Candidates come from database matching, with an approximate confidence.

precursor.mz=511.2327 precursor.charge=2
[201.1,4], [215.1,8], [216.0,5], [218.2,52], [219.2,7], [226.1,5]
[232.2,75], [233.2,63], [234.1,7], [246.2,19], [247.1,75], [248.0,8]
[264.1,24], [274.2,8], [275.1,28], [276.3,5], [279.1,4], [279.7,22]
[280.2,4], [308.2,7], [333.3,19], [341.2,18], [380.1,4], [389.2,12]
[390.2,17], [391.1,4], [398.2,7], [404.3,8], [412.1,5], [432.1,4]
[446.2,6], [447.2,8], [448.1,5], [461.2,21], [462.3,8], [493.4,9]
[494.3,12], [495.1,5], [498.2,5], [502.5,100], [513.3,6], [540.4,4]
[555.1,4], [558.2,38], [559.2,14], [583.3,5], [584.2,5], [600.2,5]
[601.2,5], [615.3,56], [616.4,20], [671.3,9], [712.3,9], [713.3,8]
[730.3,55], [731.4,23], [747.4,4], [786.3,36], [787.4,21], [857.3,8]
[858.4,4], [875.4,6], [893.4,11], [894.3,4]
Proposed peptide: QYDGPGADAK
Probability: 99%
PTMs: none; Chemical formula: C43H64N12O17; Precursor error: -0.4 ppm; Matched intensity: 61%; Bond coverage: 8 of 9; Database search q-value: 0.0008; Measured neutral mass: 1020.451 Da; Termini: one end was not made by the enzyme; Order not shown by the fragments: A9-K10
Marked peaks: 201.1 is y2-NH3; 218.2 is y2; 264.1 is a2; 274.2 is b2-H2O; 275.1 is b2-NH3; 279.7 is y6 2+; 308.2 is y7 2+; 333.3 is y3; 389.2 is b3-H2O; 390.2 is b3-NH3; 391.1 is b3-NH3 iso1; 404.3 is y4; 446.2 is b4-H2O; 461.2 is y5; 462.3 is y5 iso1; 502.5 is parent-H2O 2+; 540.4 is y6-H2O; 558.2 is y6; 559.2 is y6 iso1; 600.2 is b6-H2O; 615.3 is y7; 616.4 is y7 iso1; 671.3 is b7-H2O; 712.3 is y8-H2O; 730.3 is y8; 731.4 is y8 iso1; 786.3 is b8-H2O; 787.4 is b8-H2O iso1; 857.3 is b9-H2O; 893.4 is y9; 894.3 is y9 iso1

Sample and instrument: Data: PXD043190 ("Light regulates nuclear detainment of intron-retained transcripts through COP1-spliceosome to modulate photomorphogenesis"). Source organism: Arabidopsis thaliana. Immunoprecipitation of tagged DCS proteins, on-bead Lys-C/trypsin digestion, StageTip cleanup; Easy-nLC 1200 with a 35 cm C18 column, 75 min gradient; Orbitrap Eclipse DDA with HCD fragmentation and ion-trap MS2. Protein cleavage by trypsin. The spectra were recorded with HCD fragmentation. The fragment scans are low resolution (about ±0.5 m/z).